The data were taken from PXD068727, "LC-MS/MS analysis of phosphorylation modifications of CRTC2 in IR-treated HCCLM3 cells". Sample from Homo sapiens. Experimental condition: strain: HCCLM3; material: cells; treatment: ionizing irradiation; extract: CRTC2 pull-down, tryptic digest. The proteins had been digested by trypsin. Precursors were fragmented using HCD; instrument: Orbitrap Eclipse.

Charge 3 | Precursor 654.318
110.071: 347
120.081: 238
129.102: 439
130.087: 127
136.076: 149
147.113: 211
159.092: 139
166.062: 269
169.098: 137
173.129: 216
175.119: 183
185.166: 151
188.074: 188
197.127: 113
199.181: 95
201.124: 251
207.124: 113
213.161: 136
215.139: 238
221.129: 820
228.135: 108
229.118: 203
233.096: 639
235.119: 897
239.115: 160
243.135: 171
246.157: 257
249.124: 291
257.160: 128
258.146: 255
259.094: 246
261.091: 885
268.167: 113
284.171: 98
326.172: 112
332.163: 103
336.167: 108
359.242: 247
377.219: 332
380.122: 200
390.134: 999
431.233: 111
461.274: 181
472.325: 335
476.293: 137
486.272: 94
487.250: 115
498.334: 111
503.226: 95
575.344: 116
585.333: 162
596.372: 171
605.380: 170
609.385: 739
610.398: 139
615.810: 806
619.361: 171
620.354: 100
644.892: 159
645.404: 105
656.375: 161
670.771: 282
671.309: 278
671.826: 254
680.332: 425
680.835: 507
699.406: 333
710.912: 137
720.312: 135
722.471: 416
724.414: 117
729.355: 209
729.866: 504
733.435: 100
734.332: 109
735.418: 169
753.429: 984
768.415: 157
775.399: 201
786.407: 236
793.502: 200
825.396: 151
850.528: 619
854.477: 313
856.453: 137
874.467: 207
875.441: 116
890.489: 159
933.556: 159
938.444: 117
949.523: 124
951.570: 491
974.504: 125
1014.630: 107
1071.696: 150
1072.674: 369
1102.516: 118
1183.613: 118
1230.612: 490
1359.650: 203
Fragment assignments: 390.134 -> b3; 261.091 -> b2; 615.810 -> y11(2+); 609.385 -> y5; 233.096 -> a2; 850.528 -> y8; 680.835 -> y12(2+) isotope; 729.866 -> y13(2+); 951.570 -> y9; 1230.612 -> y11; 680.332 -> y12(2+); 722.471 -> y6; 110.071 -> H immonium; 472.325 -> y4; 246.157 -> y2; 359.242 -> y3; 786.407 -> y14(2+); 1359.650 -> y12; 793.502 -> y7; 175.119 -> y1; 476.293 -> y9(2+)
Putative IDs: {"MEEIVEGC[Cysteinyl]TGALHILAR": 0.90}
Formula: C81H137N23O27S3
Share of listed intensity explained: 38%
Cleavages seen: 14 of 16
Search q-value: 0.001
Order not shown by the fragments: M1-E2, G7-C8